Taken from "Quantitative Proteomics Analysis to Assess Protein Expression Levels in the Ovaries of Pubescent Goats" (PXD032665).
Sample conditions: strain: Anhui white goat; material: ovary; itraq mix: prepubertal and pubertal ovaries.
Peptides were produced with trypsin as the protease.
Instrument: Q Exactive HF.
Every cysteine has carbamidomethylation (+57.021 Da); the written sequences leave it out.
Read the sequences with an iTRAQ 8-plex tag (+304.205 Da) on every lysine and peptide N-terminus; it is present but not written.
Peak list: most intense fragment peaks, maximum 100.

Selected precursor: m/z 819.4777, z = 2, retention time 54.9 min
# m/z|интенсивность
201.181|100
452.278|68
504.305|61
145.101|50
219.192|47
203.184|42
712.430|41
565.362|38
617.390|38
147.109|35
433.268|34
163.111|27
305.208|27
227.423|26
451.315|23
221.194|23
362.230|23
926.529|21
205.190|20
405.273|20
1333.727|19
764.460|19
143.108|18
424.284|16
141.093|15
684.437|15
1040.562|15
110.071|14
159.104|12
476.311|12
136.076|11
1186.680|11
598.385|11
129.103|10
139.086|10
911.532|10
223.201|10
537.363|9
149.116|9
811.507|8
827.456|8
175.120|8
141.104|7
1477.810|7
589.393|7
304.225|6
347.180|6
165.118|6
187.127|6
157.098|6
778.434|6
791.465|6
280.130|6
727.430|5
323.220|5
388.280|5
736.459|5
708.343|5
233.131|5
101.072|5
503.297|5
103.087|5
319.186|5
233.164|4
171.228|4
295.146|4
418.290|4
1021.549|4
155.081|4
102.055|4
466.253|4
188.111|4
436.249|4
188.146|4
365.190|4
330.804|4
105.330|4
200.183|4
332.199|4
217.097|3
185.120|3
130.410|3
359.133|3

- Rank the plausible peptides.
  GAAIFFEFK (near certain)

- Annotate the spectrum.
  451.315: y1+ | 598.385: y2+ | 727.430: y3+ | 1021.549: y5+ | 362.230: b1+ | 433.268: b2+ | 504.305: b3+ | 617.390: b4+ | 764.460: b5+ | 911.532: b6+ | 1040.562: b7+ | 405.273: a2+ | 476.311: a3+ | 589.393: a4+ | 736.459: a5+ | 102.055: imm. E | 305.208: cleaved tag

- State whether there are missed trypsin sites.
  No site was missed.

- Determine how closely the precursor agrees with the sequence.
  Calculation gives m/z 819.4792, hence an error of -1.8 ppm.